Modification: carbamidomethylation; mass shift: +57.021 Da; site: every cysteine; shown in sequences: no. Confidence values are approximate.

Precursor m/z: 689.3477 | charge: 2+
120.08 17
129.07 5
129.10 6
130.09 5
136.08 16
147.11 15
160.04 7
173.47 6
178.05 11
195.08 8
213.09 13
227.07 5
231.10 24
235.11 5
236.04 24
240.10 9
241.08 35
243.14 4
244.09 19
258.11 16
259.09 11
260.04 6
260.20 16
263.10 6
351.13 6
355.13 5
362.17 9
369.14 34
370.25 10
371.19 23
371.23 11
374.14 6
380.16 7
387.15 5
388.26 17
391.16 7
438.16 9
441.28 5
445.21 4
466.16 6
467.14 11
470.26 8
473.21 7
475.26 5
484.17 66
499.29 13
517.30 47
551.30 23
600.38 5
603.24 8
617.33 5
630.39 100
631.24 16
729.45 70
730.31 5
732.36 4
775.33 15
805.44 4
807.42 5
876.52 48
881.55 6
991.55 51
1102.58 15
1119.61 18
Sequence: EEQDFVIEQIK
Assignment confidence: 99%
Elemental formula: C61H96N14O22 | Theoretical neutral mass: 1376.6824 Da | Precursor error: -1.1 ppm | Share of listed intensity explained: 78% | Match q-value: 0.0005 | Species: Kuenenia stuttgartiensis | Residues whose order the peaks leave open: none
Ion assignments: {"y1+": 147.11, "y2+": 260.20, "y3+": 388.26, "y4+": 517.30, "y5+": 630.39, "y6+": 729.45, "y7+": 876.52, "y8+": 991.55, "y9+": 1119.61, "b2+": 259.09, "b3+": 387.15, "y1-H2O+": 129.10, "y1-NH3+": 130.09, "y3-H2O+": 370.25, "y3-NH3+": 371.23, "y4-H2O+": 499.29, "y9-NH3+": 1102.58, "y9-H2O++": 551.30, "b2-H2O+": 241.08, "b3-H2O+": 369.14, "b4-H2O+": 484.17, "b5-H2O+": 631.24, "b6-H2O+": 730.31, "a2+": 231.10, "internal DF-CO": 235.11, "internal EQ-H2O": 240.10, "internal IE": 243.14, "internal QD": 244.09, "internal EQ": 258.11, "internal DF": 263.10, "internal DFV": 362.17, "internal IEQ": 371.19, "internal QDF": 391.16, "internal VIEQ": 470.26, "internal DFVI": 475.26, "immonium F": 120.08}

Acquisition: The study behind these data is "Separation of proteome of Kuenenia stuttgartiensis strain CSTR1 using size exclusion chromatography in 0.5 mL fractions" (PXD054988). The sample was prepared from Candidatus Kuenenia stuttgartensis. Recorded for this sample: run type: fraction series; strain: CSTR1; material: cell extract; extract: size exclusion fraction F17 (0.5 mL); fraction: F17. Cleaved with trypsin. For these measurements the instrument was Orbitrap Fusion and fragmentation was done by HCD.